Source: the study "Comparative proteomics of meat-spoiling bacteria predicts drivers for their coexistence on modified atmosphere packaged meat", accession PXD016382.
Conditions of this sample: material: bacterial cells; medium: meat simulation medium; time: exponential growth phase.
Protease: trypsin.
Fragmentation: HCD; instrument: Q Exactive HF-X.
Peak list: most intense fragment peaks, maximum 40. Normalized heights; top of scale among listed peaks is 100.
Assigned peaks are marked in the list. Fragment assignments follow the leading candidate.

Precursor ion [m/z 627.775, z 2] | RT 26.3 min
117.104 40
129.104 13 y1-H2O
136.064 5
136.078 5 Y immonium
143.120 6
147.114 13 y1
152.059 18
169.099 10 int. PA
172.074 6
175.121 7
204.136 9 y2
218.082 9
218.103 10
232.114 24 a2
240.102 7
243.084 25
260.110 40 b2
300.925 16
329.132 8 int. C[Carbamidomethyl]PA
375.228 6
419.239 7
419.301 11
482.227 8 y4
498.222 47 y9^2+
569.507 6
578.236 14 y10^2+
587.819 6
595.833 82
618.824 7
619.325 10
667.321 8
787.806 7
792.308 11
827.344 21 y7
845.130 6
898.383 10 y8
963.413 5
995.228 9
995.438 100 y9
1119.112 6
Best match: VC[Carbamidomethyl]PAC[Carbamidomethyl]GQYDGK (prob. 99%)
Modified residues: carbamidomethylation on C2 and carbamidomethylation on C5 | Calculated monoisotopic mass: 1253.5169 Da | Bond coverage: 7 of 10